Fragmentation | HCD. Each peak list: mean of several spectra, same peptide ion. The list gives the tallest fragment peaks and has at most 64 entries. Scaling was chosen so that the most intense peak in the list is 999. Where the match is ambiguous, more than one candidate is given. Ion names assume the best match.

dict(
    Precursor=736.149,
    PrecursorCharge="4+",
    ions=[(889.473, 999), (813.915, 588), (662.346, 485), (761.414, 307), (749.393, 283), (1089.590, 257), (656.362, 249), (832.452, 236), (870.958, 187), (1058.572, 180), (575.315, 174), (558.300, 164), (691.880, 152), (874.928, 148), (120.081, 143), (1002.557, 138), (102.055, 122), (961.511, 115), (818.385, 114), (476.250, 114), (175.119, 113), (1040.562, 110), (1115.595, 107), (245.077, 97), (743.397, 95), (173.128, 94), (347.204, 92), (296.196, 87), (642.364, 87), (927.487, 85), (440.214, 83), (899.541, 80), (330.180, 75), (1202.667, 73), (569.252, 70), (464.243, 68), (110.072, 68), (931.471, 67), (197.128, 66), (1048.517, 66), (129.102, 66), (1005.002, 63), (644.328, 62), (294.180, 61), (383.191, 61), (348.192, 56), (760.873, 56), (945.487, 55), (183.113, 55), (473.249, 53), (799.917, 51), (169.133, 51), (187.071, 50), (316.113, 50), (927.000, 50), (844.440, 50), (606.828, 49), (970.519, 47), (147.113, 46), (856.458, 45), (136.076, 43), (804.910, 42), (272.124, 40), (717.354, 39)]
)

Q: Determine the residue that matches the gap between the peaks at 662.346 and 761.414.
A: Spacing 99.068 -> valine (V), residue mass 99.068.

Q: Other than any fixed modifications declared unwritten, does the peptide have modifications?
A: No, nothing to report.

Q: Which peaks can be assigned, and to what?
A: 175.119 is y1, 347.204 is y3, 476.250 is y4, 575.315 is y5, 662.346 is y6, 761.414 is y7, 832.452 is y8, 889.473 is y9, 1002.557 is y10, 1089.590 is y11, 1202.667 is y12, 644.328 is b6, 743.397 is b7, 844.440 is b8, 945.487 is b9, 473.249 is b9^2+, 1058.572 is b10, 1115.595 is b11, 558.300 is b11^2+, 606.828 is b12^2+, 656.362 is b13^2+, 691.880 is b14^2+, 749.393 is b15^2+, 813.915 is b16^2+, 927.000 is b18^2+, 970.519 is b19^2+, 330.180 is y3-NH3, 856.458 is y17-H2O^2+, 927.487 is b9-H2O, 464.243 is b9-H2O^2+, 1040.562 is b10-H2O, 804.910 is b16-H2O^2+, 961.511 is b19-H2O^2+, 169.133 is int PV-CO, 187.071 is int AD, 197.128 is int PV, 245.077 is int DE, 316.113 is int ADE, 383.191 is int PVAD, 102.055 is imm. E, 110.072 is imm. H

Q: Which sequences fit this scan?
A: AGHQLHVTTIGPVADELLSLGAVSVETAR 99%

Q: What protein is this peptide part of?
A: 2-hydroxy-3-oxopropionate reductase (glxR, P77161), residues 22 to 50.